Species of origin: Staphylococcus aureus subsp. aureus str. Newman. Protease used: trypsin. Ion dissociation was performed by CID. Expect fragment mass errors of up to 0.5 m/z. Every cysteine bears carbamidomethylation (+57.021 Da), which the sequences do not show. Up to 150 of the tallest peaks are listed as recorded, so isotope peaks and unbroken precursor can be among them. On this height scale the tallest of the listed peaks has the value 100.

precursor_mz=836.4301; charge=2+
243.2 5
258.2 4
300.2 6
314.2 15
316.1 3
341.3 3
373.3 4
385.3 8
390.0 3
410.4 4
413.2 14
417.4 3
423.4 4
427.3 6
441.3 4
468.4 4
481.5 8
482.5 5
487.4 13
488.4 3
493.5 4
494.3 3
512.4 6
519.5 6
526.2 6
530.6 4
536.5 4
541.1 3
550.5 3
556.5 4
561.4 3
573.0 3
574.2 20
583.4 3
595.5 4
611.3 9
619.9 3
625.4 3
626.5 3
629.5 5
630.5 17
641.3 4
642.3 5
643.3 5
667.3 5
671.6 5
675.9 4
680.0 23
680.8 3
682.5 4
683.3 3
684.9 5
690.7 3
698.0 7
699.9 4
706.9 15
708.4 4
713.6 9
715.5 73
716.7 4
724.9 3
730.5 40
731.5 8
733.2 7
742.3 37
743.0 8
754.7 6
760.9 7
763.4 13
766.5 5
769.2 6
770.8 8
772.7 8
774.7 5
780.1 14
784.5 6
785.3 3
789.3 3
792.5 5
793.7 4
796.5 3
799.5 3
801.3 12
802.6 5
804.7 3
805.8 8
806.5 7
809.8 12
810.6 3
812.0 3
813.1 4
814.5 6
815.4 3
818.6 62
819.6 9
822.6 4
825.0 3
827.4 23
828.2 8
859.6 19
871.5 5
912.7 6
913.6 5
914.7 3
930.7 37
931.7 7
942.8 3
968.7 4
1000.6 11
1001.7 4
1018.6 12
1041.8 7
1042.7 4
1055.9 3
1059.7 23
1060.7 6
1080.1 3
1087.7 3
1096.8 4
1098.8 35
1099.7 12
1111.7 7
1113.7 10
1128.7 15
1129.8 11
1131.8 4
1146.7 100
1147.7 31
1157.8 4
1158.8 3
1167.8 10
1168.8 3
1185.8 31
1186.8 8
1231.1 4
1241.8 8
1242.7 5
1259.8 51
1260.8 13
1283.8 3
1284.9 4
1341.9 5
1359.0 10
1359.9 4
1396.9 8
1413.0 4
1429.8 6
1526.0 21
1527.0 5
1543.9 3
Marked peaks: 1146.7 y10+, 715.5 y13++, 1259.8 y11+, 730.5 y6+, 930.7 y8+, 742.3 b7+, 1098.8 b10+, 1147.7 y10+ 13C, 1185.8 b11+, 827.4 p-H2O++, 680.0 y12++, 1059.7 y9+, 1526.0 b14+, 574.2 y10++ or y5+, 859.6 y7+, 630.5 y11++, 1128.7 y10-H2O+, 314.2 b3+, 413.2 b4+, 780.1 y14++, 1260.8 y11+ 13C, 487.4 y4+, 1099.7 b10+ 13C, 1129.8 y10-H2O+ 13C, 1167.8 b11-H2O+, 1359.0 y12+, 713.6 y6-NH3+, 1186.8 b11+ 13C, 1241.8 y11-H2O+, 1396.9 b13+, 731.5 y6+ 13C, 931.7 y8+ 13C, 1429.8 y13+, 1060.7 y9+ 13C, 912.7 y8-H2O+, 1527.0 b14+ 13C, 243.2 b2+, 1341.9 y12-NH3+, 1359.9 y12+ 13C, 556.5 y5-H2O+, 595.5 b6-H2O+, 942.8 b9+, 488.4 y4+ 13C
Potential peptides:
1. IEAVLSEAERSPNEK | 99%
Mods: none | Formula: C70H118N20O27 | Precursor mass error: -1.1 ppm | Matched intensity: 57% | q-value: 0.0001 | Protein match: Transcription termination/antitermination protein NusA (nusA, A0A0H3K8E2)